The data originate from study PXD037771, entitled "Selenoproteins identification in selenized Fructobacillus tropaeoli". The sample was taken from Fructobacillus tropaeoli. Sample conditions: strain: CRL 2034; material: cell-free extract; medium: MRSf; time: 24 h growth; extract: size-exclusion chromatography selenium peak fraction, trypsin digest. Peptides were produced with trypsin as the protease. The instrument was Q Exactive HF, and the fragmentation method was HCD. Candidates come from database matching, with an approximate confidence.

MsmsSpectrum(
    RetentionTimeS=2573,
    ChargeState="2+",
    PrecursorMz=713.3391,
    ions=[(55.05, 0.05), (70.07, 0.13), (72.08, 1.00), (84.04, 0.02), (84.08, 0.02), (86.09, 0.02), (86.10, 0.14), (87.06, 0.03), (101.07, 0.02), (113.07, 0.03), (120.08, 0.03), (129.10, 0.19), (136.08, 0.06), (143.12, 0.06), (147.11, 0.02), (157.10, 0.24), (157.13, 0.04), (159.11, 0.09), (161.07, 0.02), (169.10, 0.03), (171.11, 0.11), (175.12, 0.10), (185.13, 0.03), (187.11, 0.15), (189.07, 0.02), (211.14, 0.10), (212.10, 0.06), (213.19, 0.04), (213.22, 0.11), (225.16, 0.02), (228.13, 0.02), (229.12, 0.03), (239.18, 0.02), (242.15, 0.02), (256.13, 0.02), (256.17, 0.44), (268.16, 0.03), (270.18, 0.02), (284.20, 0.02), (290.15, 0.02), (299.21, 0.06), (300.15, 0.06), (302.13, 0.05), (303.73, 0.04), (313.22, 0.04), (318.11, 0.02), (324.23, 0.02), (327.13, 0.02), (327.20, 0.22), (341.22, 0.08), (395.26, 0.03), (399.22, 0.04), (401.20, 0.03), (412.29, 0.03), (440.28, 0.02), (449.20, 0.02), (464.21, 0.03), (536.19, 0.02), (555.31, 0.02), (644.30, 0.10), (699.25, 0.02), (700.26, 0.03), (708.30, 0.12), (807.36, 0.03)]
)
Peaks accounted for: 72.08 imm V; 256.17 b3+; 157.10 b2+; 327.20 b4+; 129.10 a2+; 86.10 imm L/I; 70.07 imm P; 708.30 y6+; 171.11 internal VA; 644.30 y6-CH4SO+; 175.12 y1+; 136.08 imm Y; 300.15 internal ALD; 143.12 internal VA-CO; 299.21 a4+; 399.22 internal VALD; 157.13 internal AL-CO; 185.13 internal AL; 464.21 y4+; 412.29 a5+; 229.12 internal LD; 284.20 internal VAL; 440.28 b5+; 290.15 y2+; 555.31 b6+; 270.18 internal VVA
Candidates: {"GVVALDYPM[Oxidation]SSDR": "99%"}
Mods: oxidation on M9
Monoisotopic mass: 1424.6606 Da
Cleavages seen: 9 of 12
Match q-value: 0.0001
Protein: Phenylalanine--tRNA ligase beta subunit (pheT, A0A3F3H4E8)
Location: 549-561
Species: Fructobacillus tropaeoli
Neutral mass: 1424.664 Da
Order not fixed by the main ion series: G1-V2, P8-M9